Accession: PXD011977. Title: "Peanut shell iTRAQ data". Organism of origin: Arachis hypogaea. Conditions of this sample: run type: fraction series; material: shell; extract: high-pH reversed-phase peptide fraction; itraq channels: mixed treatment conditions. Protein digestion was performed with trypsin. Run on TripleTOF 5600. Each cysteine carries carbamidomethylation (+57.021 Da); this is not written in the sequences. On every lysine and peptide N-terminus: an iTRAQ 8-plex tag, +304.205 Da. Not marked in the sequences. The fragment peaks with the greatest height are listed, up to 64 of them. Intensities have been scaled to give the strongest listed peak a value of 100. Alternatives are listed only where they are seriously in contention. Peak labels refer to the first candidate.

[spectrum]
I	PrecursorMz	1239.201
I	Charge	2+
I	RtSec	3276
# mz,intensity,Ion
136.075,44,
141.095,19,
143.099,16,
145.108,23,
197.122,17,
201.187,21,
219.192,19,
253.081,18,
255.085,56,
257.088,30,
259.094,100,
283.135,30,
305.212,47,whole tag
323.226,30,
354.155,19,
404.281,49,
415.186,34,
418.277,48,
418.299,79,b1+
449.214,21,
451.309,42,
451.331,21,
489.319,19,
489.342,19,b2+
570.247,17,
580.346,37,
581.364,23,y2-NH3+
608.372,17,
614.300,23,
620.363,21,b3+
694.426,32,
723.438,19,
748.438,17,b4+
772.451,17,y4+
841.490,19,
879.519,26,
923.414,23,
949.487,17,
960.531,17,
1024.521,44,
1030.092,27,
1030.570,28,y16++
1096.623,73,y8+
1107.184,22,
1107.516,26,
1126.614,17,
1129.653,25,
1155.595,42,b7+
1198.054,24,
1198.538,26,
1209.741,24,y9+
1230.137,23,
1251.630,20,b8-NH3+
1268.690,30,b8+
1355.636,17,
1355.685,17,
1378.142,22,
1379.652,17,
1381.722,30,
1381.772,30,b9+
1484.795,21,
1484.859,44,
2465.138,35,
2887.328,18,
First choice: LAMQEFMILPVGASSFK
Confidence: 0.99
Mods: only the fixed ones
Elemental formula: C100[13C]14H185N25[15N]2O29S2
Calculated mass: 2476.3683 Da
Intensity explained: 25%
Residues whose order the peaks leave open: E5-M7, P10-A13, S14-K17